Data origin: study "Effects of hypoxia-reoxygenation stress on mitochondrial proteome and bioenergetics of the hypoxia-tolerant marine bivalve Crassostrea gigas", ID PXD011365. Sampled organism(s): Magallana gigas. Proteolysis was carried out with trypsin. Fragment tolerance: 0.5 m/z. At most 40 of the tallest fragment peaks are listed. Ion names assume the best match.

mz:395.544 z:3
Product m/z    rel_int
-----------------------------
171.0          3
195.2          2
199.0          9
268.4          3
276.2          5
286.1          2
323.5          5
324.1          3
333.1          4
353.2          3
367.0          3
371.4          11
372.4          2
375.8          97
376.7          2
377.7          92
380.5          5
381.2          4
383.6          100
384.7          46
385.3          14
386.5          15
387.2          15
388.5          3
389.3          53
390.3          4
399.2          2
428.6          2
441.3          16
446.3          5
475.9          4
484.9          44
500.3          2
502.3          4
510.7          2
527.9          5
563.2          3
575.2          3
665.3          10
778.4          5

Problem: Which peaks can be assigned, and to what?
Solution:
m/z 195.2: y3++
m/z 199.0: b2-H2O
m/z 286.1: b3-H2O
m/z 371.4: y3-H2O
m/z 372.4: y3-H2O iso1
m/z 375.8: y6-H2O++
m/z 389.3: y3
m/z 390.3: y3 iso1
m/z 441.3: y7++
m/z 484.9: y8++
m/z 502.3: y4
m/z 665.3: b6-H2O
m/z 778.4: b7-H2O

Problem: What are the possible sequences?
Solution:
1. ESSLHEILEK - near certain

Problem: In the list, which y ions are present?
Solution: y3, y4, y7 and y8.

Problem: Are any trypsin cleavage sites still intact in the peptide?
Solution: None present.

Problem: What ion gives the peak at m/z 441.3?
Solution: The signal at m/z 441.3 corresponds to y7++, namely the last 7 residues (LHEILEK), charge 2+.

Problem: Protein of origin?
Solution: SAM domain-containing protein (A0A8W8MZ98), residues 182 to 191 (other genes whose proteins hold it: 2).